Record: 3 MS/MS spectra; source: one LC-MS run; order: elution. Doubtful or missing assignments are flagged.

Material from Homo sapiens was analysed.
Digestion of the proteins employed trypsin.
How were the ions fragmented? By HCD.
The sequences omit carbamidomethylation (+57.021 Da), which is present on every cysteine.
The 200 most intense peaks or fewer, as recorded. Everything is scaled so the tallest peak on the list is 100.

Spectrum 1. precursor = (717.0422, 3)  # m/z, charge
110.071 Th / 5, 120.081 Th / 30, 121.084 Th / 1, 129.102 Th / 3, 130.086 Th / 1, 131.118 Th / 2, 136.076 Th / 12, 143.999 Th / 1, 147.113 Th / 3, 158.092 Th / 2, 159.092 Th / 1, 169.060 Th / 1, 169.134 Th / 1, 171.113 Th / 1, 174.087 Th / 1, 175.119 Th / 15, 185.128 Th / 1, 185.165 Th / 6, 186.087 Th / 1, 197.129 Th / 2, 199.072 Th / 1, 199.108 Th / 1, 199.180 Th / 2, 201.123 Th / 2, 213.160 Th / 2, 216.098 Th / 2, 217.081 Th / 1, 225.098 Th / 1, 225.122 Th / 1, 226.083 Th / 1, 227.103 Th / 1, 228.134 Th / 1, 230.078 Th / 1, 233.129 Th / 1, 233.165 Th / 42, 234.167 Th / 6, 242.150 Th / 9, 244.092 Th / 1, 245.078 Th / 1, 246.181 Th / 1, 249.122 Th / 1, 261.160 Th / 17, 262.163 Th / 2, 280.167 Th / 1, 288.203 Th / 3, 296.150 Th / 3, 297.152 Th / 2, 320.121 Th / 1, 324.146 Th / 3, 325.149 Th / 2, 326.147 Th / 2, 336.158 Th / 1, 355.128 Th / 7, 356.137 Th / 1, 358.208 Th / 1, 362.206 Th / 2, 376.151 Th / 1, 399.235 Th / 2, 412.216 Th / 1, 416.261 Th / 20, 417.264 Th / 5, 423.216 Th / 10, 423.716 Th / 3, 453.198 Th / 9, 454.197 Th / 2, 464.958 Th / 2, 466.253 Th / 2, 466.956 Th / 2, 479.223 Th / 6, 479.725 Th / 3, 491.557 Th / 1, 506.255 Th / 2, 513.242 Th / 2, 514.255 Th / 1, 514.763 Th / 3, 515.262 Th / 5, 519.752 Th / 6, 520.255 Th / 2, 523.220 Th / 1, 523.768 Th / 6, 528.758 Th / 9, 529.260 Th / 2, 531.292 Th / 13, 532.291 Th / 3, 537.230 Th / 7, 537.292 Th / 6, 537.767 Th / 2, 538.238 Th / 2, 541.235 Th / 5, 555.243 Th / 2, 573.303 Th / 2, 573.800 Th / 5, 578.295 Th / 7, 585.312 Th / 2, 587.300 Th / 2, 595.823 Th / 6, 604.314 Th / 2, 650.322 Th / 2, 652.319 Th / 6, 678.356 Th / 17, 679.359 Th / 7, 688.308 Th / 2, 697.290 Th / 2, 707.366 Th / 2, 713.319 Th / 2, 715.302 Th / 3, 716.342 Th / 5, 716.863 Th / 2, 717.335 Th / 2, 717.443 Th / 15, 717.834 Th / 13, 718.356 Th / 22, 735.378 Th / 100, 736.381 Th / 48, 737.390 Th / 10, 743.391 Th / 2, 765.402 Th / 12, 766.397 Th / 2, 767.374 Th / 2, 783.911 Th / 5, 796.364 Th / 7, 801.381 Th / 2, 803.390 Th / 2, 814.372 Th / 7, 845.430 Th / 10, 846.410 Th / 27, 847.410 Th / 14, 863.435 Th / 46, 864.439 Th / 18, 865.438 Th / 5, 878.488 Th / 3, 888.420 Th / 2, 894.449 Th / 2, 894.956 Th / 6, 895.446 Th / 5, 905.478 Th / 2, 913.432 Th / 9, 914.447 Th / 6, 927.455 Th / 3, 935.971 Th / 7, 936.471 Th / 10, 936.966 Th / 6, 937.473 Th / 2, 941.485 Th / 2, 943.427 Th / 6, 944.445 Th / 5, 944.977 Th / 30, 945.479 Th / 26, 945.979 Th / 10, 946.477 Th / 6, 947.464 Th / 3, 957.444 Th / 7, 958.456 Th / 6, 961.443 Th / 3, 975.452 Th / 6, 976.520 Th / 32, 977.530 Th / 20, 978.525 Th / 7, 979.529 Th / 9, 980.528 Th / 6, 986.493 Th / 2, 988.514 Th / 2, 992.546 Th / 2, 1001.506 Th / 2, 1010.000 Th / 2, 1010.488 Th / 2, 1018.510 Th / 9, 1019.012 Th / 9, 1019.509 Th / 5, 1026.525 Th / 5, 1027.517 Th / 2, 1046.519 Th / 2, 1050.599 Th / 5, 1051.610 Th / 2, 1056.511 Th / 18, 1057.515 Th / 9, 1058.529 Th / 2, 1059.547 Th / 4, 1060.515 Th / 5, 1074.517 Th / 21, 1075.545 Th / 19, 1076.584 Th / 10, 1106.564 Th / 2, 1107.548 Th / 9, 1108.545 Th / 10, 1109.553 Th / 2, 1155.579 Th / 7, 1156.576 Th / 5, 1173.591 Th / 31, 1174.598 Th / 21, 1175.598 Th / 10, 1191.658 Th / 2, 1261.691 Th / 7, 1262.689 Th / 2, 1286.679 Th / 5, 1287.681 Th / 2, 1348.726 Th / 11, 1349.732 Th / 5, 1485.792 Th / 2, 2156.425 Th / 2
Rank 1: IFTSNTHSSVVLQGFDQLR (prob. 0.99)
Share of listed intensity explained: 69%; Protein match: Kelch-like protein 13 (KLHL13, Q9P2N7)
Ion assignments: 110.071 imm. H, 120.081 imm. F, 121.084 imm. F isotope, 158.092 y1-NH3, 175.119 y1, 185.165 internal VL-CO, 186.087 internal QG, 213.160 internal VL, 216.098 internal NT, 225.098 internal HS, 233.165 a2, 234.167 a2 isotope, 242.150 internal LQ, 244.092 internal DQ, 249.122 internal FT, 261.160 b2, 262.163 b2 isotope, 288.203 y2, 320.121 internal GFD, 326.147 internal THS, 336.158 internal FTS, 362.206 b3, 399.235 y3-NH3, 416.261 y3, 417.264 y3 isotope, 423.216 y7-H2O++, 423.716 y7-H2O++ isotope, 479.223 b9-H2O++, 479.725 b9-H2O++ isotope, 514.255 y4-NH3, 528.758 b10-H2O++, 529.260 b10-H2O++ isotope, 531.292 y4, 532.291 y4 isotope, 537.767 b10++, 578.295 b11-H2O++, 587.300 b11++, 678.356 y5, 679.359 y5 isotope, 735.378 y6, 736.381 y6 isotope, 737.390 y6 2nd isotope, 743.391 y13++, 801.381 b7, 845.430 y7-H2O, 846.410 y7-NH3, 847.410 y7-NH3 isotope, 863.435 y7, 864.439 y7 isotope, 865.438 y7 2nd isotope, 888.420 b8, 894.449 y16++, 935.971 y17-H2O++, 936.471 y17-NH3++, 936.966 y17-NH3++ isotope, 937.473 y17-NH3++ 2nd isotope, 944.977 y17++, 945.479 y17++ isotope, 945.979 y17++ 2nd isotope, 946.477 y17++ 3rd isotope, 947.464 a9, 957.444 b9-H2O, 958.456 b9-H2O isotope, 975.452 b9, 976.520 y8, 977.530 y8 isotope, 978.525 y8 2nd isotope, 979.529 y8 3rd isotope, 1010.000 y18-NH3++, 1018.510 y18++, 1019.012 y18++ isotope, 1019.509 y18++ 2nd isotope, 1046.519 a10, 1056.511 b10-H2O, 1057.515 b10-H2O isotope, 1074.517 b10, 1155.579 b11-H2O, 1156.576 b11-H2O isotope, 1173.591 b11, 1174.598 b11 isotope, 1175.598 b11 2nd isotope, 1261.691 y11, 1262.689 y11 isotope, 1286.679 b12, 1287.681 b12 isotope, 1348.726 y12, 1349.732 y12 isotope, 1485.792 y13

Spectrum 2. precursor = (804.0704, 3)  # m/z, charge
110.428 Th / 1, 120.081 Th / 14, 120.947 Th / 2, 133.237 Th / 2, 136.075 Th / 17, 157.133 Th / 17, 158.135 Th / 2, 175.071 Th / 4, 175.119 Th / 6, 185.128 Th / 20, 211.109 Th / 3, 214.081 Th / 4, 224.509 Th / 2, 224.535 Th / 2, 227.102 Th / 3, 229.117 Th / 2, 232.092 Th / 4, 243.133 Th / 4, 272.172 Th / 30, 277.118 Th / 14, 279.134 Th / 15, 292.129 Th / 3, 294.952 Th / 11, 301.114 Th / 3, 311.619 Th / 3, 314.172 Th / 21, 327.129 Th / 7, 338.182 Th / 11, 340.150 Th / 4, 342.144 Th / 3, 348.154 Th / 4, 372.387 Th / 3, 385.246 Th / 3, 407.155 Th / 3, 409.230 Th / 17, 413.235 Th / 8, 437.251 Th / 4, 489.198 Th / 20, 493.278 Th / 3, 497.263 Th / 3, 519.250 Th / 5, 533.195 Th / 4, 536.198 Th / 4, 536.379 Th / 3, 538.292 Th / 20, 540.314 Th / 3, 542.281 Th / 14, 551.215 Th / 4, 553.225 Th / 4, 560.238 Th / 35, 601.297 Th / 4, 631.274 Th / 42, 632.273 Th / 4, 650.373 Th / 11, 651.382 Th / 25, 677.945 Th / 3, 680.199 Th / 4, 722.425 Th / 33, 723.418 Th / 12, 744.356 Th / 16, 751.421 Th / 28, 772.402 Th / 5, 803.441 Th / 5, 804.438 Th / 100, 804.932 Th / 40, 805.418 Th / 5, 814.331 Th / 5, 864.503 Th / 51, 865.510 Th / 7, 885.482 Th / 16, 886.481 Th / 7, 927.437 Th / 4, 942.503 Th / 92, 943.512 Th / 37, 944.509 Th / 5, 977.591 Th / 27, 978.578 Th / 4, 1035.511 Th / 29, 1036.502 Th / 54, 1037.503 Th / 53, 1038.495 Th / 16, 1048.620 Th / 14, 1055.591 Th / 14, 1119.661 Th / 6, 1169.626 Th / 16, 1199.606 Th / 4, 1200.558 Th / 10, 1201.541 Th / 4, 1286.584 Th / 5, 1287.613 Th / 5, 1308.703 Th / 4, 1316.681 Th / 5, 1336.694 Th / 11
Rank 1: ALEVEPDNPEFNIGYAITVYR (prob. 0.99)
Share of listed intensity explained: 34%; Protein match: Interferon-induced protein with tetratricopeptide repeats 5 (IFIT5, Q13325)
Ion assignments: 120.081 imm. F, 136.075 imm. Y, 157.133 a2, 158.135 a2 isotope, 175.119 y1, 185.128 b2, 292.129 internal GYA, 314.172 b3, 327.129 internal PDN, 338.182 y2, 385.246 a4, 413.235 b4, 437.251 y3, 538.292 y4, 542.281 b5, 553.225 internal PDNPE, 601.297 internal PEFNI, 651.382 y5, 722.425 y6, 885.482 y7, 886.481 y7 isotope, 942.503 y8, 943.512 y8 isotope, 944.509 y8 2nd isotope, 1055.591 y9, 1169.626 y10

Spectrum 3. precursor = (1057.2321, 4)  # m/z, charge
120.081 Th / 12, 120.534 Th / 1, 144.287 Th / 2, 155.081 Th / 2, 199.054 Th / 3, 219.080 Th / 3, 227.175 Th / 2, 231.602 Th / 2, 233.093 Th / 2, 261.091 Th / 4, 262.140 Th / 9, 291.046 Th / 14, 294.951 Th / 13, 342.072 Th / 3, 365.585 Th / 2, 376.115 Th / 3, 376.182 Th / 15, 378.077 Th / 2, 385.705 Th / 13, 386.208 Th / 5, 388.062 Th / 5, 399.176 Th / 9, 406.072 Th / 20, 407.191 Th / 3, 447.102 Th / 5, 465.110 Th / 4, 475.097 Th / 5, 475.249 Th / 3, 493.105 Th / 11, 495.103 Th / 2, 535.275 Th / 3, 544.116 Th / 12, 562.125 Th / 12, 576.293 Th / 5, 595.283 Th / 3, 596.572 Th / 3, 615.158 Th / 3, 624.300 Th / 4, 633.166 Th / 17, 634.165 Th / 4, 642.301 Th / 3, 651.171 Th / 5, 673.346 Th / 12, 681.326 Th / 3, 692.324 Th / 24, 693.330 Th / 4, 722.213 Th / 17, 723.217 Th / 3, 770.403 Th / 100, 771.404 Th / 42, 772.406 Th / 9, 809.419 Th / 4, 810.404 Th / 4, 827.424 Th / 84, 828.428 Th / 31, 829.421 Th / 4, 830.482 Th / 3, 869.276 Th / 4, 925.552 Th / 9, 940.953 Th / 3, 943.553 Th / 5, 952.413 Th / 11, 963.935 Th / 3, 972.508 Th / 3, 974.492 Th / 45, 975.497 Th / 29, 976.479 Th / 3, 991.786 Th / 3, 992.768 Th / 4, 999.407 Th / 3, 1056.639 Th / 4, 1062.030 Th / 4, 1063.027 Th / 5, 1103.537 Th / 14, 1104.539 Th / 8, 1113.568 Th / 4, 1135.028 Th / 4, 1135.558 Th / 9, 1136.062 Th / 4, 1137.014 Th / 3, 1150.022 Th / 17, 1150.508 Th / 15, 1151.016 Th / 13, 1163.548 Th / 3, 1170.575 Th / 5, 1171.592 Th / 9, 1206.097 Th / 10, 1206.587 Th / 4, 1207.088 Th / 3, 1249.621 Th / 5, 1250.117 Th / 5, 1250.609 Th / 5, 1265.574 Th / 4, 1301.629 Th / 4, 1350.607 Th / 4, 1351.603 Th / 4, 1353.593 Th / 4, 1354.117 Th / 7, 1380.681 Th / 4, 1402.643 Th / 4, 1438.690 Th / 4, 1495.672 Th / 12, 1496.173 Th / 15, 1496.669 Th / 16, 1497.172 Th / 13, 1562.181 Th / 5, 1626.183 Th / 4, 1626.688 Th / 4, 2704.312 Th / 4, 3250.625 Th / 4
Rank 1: CMDSSAAFLQ[+0.9840]GLWQHYHPGLPPPDVADMEFGPPTVNDK (prob. 0.40); alternatively CMDSSAAFLQGLWQ[+0.9840]HYHPGLPPPDVADMEFGPPTVNDK (prob. 0.30); alternatively CMDSSAAFLQGLWQHYHPGLPPPDVADMEFGPPTVNDK with an M+1 precursor (prob. 0.20)
Protein match: Multiple inositol polyphosphate phosphatase 1 (MINPP1, Q9UNW1)
Ion assignments, assuming the first: 120.081 imm. F, 155.081 internal PG, 233.093 internal ME-CO, 261.091 internal ME, 262.140 y2, 376.115 internal DME, 376.182 y3, 385.705 y7++, 386.208 y7++ isotope, 407.191 internal PPPD, 475.249 y4, 576.293 y5, 624.300 internal PPTVND, 673.346 y6, 770.403 y7, 771.404 y7 isotope, 772.406 y7 2nd isotope, 809.419 y8-H2O, 810.404 y8-NH3, 827.424 y8, 828.428 y8 isotope, 974.492 y9, 975.497 y9 isotope, 1103.537 y10, 1104.539 y10 isotope, 1354.117 b24++, 1402.643 y13-H2O, 1562.181 b28++